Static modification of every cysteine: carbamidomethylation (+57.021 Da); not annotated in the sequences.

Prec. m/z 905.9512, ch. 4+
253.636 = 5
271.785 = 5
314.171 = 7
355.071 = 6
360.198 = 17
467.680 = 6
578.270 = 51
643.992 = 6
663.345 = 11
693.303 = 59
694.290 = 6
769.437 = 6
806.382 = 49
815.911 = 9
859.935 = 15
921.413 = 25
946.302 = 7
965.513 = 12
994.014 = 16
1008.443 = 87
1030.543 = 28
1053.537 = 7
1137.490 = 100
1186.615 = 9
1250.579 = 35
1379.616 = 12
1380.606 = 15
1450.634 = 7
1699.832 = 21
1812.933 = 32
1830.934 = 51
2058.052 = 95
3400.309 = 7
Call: GHDKPVATLTSHSAVESIVGALAELESDIDSMNAR [fairly high, 90%]
Calculated mass: 3619.7788 Da
Precursor error: -0.9 ppm
Matched intensity: 83%
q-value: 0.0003
Protein's organism: Nitrososphaera viennensis
Measured neutral mass: 3619.776 Da
Order not fixed by the main ion series: G1-E16, S17-I18, S31-M32, N33-R35
Peak assignments: 314.171 internal-LAE, 360.198 y3, 578.270 y5, 693.303 y6, 806.382 y7, 815.911 b16(2+), 921.413 y8, 965.513 b19(2+), 994.014 b20(2+), 1008.443 y9, 1137.490 y10, 1250.579 y11, 1379.616 y12, 1450.634 y13, 1699.832 b17-18, 1812.933 b18-18, 1830.934 b18, 2058.052 b21

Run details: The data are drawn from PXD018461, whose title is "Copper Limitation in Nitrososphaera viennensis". Species: Nitrososphaera viennensis EN76. Sample conditions: strain: EN76; material: cells; treatment: copper limitation (TETA chelator); time: 13 days; extract: TRIzol protein extract. The digesting enzyme was trypsin. The instrument was Q Exactive Plus. The peak lists were processed by MaxQuant, which moves fragments of known charge to their 1+ m/z.